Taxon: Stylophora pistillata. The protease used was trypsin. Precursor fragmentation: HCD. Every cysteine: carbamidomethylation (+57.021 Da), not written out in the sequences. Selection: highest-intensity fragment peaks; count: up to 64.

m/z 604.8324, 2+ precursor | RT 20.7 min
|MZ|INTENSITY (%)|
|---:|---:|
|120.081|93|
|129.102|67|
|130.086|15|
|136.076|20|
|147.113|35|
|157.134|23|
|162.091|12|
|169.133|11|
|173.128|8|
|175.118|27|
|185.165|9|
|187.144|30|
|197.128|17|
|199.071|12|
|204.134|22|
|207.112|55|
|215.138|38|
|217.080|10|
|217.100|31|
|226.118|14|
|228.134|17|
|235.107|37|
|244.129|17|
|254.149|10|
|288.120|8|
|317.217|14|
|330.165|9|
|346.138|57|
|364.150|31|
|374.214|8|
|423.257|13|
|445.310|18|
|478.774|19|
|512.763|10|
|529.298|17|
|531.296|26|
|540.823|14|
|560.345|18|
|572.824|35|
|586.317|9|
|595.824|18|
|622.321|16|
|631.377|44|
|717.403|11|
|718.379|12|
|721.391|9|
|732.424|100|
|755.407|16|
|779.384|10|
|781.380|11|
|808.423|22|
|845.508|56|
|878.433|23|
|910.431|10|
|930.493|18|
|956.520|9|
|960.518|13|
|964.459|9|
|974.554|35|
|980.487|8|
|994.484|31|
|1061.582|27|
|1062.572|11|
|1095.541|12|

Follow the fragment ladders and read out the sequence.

The precursor at m/z 604.8324 with charge 2+ has a neutral mass of 1207.650 Da.

y-ion series, C-terminus onward, starting at 19.018 (water plus a proton):
y1 147.113: +128.095 = K
y2 204.134: +57.021 = G
y3 317.217: +113.083 = L/I
y4 445.310: +128.093 = K
y5 560.345: +115.035 = D
y6 631.377: +71.032 = A
y7 732.424: +101.047 = T
y8 845.508: +113.084 = L/I
y9 974.554: +129.046 = E
y10 1061.582: +87.028 = S
Last y -> MH+ (whole peptide): 147.08 = F

With a proton (1.007) as the starting point, the b ladder from the N-terminus reads:
b2 235.107: +234.100 = a gap (could be A + Y, or F + S, or H + P, in either order)
b3 364.150: +129.043 = E

The spectrum matches FSELTADKLGK, whose calculated mass is 1207.645 Da. The mass differences alone cannot distinguish L from I.

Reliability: secure, 99%
Fragment annotation: {"147.113": "y1", "204.134": "y2", "317.217": "y3", "445.310": "y4", "560.345": "y5", "631.377": "y6", "732.424": "y7", "845.508": "y8", "423.257": "y8++", "974.554": "y9", "1061.582": "y10", "531.296": "y10++", "235.107": "b2", "364.150": "b3", "129.102": "y1-H2O", "130.086": "y1-NH3", "478.774": "y9-H2O++", "217.100": "b2-H2O", "346.138": "b3-H2O", "207.112": "a2", "595.824": "precursor-H2O++", "187.144": "int LT-CO", "197.128": "int LT-H2O", "199.071": "int SE-H2O", "215.138": "int LT", "217.080": "int SE", "244.129": "int DK", "288.120": "int TAD", "330.165": "int SEL", "120.081": "imm. F"}